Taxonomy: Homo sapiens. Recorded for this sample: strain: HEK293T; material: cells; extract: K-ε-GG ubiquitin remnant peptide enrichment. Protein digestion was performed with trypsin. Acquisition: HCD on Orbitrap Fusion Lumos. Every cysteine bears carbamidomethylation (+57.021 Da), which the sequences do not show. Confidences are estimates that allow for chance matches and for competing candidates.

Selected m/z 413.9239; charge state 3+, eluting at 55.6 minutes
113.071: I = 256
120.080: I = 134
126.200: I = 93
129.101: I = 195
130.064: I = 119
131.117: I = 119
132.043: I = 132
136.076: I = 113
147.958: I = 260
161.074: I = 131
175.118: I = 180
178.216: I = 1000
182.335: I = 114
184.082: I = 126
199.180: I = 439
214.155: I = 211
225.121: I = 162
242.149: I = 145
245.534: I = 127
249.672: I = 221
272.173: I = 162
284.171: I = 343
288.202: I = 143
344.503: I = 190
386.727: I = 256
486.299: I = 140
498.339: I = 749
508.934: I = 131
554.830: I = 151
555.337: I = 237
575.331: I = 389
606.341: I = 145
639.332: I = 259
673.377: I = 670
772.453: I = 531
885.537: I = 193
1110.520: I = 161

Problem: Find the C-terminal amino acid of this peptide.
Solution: Lysine, i.e. K.

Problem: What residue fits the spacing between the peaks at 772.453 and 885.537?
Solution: Difference 113.084, in line with leucine or isoleucine (L/I) (residue mass 113.084).

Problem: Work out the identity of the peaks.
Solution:
y4 673.377
y5 772.453
y2 284.171
y5++ 386.727
a2 214.155
y1-H2O 129.101
y6 885.537
b2-NH3 225.121
b2 242.149
imm F 120.080

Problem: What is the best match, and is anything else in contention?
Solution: {"IQLLVFK[GG]HK": "near certain, 99%"}

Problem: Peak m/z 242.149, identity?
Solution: The peak at m/z 242.149 is the ion b2, which here means the first 2 residues (IQ), charge 1+.

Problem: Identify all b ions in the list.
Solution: b2.